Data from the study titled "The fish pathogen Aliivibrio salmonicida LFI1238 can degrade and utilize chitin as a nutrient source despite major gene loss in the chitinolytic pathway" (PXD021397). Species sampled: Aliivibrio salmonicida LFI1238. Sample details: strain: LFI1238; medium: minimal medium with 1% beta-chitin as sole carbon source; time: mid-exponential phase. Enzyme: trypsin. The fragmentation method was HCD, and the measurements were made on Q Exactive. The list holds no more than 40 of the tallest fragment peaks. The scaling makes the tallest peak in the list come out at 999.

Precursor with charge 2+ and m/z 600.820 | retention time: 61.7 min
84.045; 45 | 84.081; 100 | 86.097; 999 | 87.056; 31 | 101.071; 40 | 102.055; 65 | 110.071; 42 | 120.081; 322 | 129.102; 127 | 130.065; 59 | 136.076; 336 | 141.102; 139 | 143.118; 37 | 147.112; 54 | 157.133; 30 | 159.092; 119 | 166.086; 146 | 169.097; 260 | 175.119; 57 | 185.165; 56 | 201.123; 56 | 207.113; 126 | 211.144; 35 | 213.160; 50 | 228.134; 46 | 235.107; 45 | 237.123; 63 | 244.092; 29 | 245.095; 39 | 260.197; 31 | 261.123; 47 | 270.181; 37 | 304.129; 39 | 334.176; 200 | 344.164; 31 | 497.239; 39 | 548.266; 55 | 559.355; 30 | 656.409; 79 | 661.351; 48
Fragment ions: 166.09 y1 | 237.12 y2 | 334.18 y3 | 497.24 y4 | 235.11 b2 | 304.13 b3-18 | 207.11 a2 | 141.10 internal PA-28 | 169.10 internal PA | 185.17 internal VI-28 | 201.12 internal SL | 213.16 internal VI | 261.12 internal YP | 270.18 internal LGV | 86.10 imm L/I | 120.08 imm F | 136.08 imm Y
Best candidate: YASLGVIYPAF - 99%
Modifications: none; Theoretical neutral mass: 1199.6227 Da; Explained intensity: 71%; Bonds covered: 5 of 10; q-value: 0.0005; Protein: Anhydro-N-acetylmuramic acid kinase (anmK, B6ERJ5); Position in protein: 357-367; Protein's organism: Aliivibrio salmonicida; Neutral mass: 1199.625 Da